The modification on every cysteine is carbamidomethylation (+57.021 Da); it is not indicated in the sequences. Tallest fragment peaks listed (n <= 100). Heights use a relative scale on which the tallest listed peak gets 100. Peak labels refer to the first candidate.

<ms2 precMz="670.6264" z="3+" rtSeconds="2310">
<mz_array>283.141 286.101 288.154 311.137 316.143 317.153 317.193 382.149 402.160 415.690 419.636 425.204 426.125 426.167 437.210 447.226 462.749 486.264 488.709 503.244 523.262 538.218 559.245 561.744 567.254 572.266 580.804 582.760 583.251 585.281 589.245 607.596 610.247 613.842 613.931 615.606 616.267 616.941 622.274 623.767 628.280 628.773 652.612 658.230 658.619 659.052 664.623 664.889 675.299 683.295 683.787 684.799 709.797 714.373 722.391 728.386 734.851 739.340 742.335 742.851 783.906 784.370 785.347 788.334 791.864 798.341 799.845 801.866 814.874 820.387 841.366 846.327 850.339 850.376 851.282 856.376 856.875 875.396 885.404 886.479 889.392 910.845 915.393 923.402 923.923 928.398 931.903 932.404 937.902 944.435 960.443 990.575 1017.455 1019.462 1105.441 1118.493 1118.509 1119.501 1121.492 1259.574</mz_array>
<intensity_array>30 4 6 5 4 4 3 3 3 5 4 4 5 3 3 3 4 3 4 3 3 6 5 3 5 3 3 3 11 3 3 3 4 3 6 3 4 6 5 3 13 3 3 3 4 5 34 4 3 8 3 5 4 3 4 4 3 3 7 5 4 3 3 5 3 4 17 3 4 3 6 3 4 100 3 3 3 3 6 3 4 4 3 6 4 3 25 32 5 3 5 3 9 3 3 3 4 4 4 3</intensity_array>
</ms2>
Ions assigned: y3 +YDK at 425.204; y4 +F at 572.266; y6 +SE at 788.334; y7 +T at 889.392; y8 +A at 960.443; y9 +G at 1017.455; y10 +T at 1118.493; y11++ +H at 628.280; y13++ +VE at 742.335; y14++ +D at 799.845; y15++ +T at 850.376; y15+++ at 567.254; y16++ +Y at 931.903; b2 +FY at 311.137; b10 at 1121.492; b16++ at 932.404; y5-H2O at 683.295; y12-H2O++ at 683.787; y15-H2O++ at 841.366; b16-H2O++ at 923.402; a2 at 283.141; prec-H2O+++ at 664.623; internal-FYD at 426.167
Putative peptide: FYTDVEHTGATSEFYDK - confident
Formula: C91H124N20O32
Mass error: -5.8 ppm
Matched intensity: 53%
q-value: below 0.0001
Protein: Ubiquitin conjugation factor E4 B (UBE4B, O95155)
Position in protein: 973-989
Protein's organism: Homo sapiens
Observed mass: 2008.857 Da

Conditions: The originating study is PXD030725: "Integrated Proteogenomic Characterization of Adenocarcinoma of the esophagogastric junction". Species sampled: Homo sapiens. Digestion enzyme: trypsin. The peptides were measured on autoflex.